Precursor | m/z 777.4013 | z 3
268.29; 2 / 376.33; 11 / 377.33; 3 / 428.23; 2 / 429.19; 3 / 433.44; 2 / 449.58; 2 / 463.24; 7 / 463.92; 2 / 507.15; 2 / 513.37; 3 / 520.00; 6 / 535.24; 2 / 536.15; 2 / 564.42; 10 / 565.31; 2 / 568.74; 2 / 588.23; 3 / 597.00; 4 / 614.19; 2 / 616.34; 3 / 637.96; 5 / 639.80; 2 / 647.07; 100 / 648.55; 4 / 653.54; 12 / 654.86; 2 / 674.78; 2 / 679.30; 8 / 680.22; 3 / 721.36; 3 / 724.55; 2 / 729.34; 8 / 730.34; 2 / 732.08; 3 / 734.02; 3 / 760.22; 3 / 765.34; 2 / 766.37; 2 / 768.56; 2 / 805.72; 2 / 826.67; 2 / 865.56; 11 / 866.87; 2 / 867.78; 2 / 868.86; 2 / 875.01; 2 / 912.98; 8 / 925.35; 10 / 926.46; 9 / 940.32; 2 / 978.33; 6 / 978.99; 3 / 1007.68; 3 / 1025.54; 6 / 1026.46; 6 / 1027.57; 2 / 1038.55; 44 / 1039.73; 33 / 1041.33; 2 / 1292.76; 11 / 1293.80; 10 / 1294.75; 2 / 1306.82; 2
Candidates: {"(tmt)-SAFWFGLPGLC(cam)WDGMK(tmt)": 0.99}
Chemical formula: C105[13C]8H162N22[15N]2O25S2
Error: +1.2 ppm
Intensity explained: 70%
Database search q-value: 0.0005
Protein match: Autophagy-related protein 27 (PAPYR_4120, A0ABQ8UKJ7)
Residues: 216-231
Taxon: Paratrimastix pyriformis
Precursor neutral mass: 2329.182 Da
Cleavage: one end was not made by the enzyme
Stretches of unproven order: S1-F3, P8-G9, G14-M15
Peak labels:
268.29; 2 = ? / 376.33; 11 = y1 / 377.33; 3 = y1 13C / 428.23; 2 = ? / 429.19; 3 = ? / 433.44; 2 = ? / 449.58; 2 = ? / 463.24; 7 = ? / 463.92; 2 = ? / 507.15; 2 = ? / 513.37; 3 = y6++ / 520.00; 6 = ? / 535.24; 2 = b3 / 536.15; 2 = ? / 564.42; 10 = y3 / 565.31; 2 = y3 13C / 568.74; 2 = ? / 588.23; 3 = ? / 597.00; 4 = b9++ / 614.19; 2 = ? / 616.34; 3 = ? / 637.96; 5 = ? / 639.80; 2 = ? / 647.07; 100 = y9++ / 648.55; 4 = ? / 653.54; 12 = b10++ / 654.86; 2 = ? / 674.78; 2 = ? / 679.30; 8 = y4 / 680.22; 3 = y4 13C / 721.36; 3 = b4 / 724.55; 2 = b11-H2O++ / 729.34; 8 = ? / 730.34; 2 = ? / 732.08; 3 = y11++ / 734.02; 3 = ? / 760.22; 3 = ? / 765.34; 2 = ? / 766.37; 2 = ? / 768.56; 2 = ? / 805.72; 2 = ? / 826.67; 2 = b12++ / 865.56; 11 = y5 / 866.87; 2 = ? / 867.78; 2 = ? / 868.86; 2 = ? / 875.01; 2 = ? / 912.98; 8 = ? / 925.35; 10 = b6 / 926.46; 9 = ? / 940.32; 2 = ? / 978.33; 6 = ? / 978.99; 3 = ? / 1007.68; 3 = ? / 1025.54; 6 = y6 / 1026.46; 6 = ? / 1027.57; 2 = ? / 1038.55; 44 = b7 / 1039.73; 33 = b7 13C / 1041.33; 2 = ? / 1292.76; 11 = y9 / 1293.80; 10 = y9 13C / 1294.75; 2 = ? / 1306.82; 2 = ?

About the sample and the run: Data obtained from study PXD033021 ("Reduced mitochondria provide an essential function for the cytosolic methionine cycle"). The material is from Paratrimastix pyriformis. Digestion: trypsin. Note that the data were acquired on Orbitrap Fusion with CID fragmentation. Fragments were measured at unit resolution, so match them within 0.5 m/z.